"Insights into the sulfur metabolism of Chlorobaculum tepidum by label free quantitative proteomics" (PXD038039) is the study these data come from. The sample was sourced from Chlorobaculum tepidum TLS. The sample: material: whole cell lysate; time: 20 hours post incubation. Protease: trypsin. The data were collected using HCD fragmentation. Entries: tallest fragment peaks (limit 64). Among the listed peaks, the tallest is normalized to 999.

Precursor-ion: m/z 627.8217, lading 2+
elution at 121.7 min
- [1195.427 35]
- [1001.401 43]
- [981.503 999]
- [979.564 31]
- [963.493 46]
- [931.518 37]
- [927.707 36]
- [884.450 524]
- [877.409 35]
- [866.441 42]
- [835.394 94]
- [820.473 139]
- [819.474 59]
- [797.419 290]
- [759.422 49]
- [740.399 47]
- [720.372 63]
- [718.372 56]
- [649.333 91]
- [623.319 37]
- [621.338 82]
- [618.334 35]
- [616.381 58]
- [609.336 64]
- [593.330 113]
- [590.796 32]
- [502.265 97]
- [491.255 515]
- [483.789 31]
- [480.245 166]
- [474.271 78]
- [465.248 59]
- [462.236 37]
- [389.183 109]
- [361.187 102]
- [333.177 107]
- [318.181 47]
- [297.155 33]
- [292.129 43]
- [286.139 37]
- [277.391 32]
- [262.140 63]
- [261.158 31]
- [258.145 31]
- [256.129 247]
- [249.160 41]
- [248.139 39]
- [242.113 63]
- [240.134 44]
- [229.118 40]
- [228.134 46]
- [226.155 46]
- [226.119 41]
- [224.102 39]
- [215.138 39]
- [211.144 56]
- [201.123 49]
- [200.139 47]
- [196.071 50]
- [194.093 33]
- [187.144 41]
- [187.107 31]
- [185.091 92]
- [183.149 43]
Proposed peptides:
  SSVPSGFLFADK, probability 99%
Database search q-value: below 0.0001
Protein match: CRISPR-associated protein, CT1974 family (CT1974, Q8KB24)
Residues: 43-54
Taxon: Chlorobaculum tepidum
Observed mass: 1253.629 Da
Explained peaks: 185.091 internal-PS; 187.107 internal-SV; 224.102 internal-PSG-H2O; 242.113 internal-PSG; 256.129 b3-H2O; 261.158 internal-FL; 262.140 y2; 292.129 internal-SGF; 318.181 internal-GFL; 333.177 y3; 389.183 internal-PSGF; 462.236 y4-H2O; 465.248 internal-GFLF; 480.245 y4; 491.255 y9++; 502.265 internal-PSGFL; 593.330 y5; 649.333 internal-PSGFLF; 740.399 y6; 797.419 y7; 866.441 y8-H2O; 884.450 y8; 963.493 y9-H2O; 981.503 y9